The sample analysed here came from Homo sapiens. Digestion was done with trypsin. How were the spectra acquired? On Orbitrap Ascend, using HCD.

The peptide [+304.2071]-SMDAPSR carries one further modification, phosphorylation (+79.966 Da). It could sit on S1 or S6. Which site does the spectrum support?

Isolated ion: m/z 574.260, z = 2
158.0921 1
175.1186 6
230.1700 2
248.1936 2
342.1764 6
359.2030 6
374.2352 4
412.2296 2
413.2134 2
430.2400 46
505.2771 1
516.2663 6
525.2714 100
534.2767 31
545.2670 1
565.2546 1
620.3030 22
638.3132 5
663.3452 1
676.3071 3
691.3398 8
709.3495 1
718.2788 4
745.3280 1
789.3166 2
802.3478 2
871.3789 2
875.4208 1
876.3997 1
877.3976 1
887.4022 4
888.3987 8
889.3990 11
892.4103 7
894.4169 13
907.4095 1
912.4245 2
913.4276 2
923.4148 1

ion(s): y3 at 359.2030, y4 at 430.2400 and b3 at 718.2788 | fits: S1 | does not fit: S6. Site = S1; peptide = [+304.2071]-S[+79.9663]MDAPSR.

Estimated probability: 99%
Explained peaks:
525.27: precursor-H3PO4^2+
430.24: y4
620.30: b3-H3PO4
691.34: b4-H3PO4
175.12: y1
342.18: y3-NH3
359.20: y3
718.28: b3
676.31: y6
789.32: b4
413.21: y4-NH3
412.23: y4-H2O
545.27: y5
875.42: b6-H3PO4
565.25: precursor-H2O^2+
158.09: y1-NH3
505.28: b2-H3PO4